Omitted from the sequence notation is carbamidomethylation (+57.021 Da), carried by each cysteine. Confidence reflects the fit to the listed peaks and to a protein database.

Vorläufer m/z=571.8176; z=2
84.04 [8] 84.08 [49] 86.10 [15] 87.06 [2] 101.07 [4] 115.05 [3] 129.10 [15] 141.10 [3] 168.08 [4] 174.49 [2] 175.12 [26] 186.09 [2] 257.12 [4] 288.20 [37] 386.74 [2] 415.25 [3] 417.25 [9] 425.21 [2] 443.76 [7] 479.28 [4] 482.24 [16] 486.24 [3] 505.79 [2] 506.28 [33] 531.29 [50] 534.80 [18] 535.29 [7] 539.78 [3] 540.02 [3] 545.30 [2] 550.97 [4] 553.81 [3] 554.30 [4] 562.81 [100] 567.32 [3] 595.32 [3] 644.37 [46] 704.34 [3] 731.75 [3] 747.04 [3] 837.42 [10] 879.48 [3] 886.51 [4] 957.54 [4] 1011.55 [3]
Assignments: 562.81 (p-H2O(2+)) | 531.29 (y4) | 644.37 (y5) | 288.20 (y2) | 175.12 (y1) | 482.24 (b4-NH3) | 86.10 (L/I immonium) | 837.42 (b7-H2O) | 417.25 (y3) | 84.04 (E-H2O immonium) | 443.76 (y6(2+)) | 101.07 (a1) | 886.51 (y6) | 957.54 (y7) | 257.12 (b3) | 168.08 (b2-H2O) | 479.28 (y7(2+)) | 595.32 (b5-NH3) | 186.09 (b2) | 87.06 (N immonium)
Candidates: {"QGAK[+114.0429]INEIR": "confident"}
Molecular formula: C47H83N17O16; Error: +0.2 ppm; Share of listed intensity explained: 67%; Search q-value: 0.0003; Source protein: Poly(rC)-binding protein 2 (Pcbp2, Q61990); Organism: Mus musculus; Precursor neutral mass: 1141.621 Da; Order not fixed by the main ion series: Q1-G2

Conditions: The sample analysed here came from Mus musculus. Sample details: material: macrophages; treatment: interleukin-4; extract: K-ε-GG ubiquitin remnant peptide enrichment. Proteins were subjected to digestion with trypsin. The fragmentation method was HCD, and the measurements were made on Q Exactive.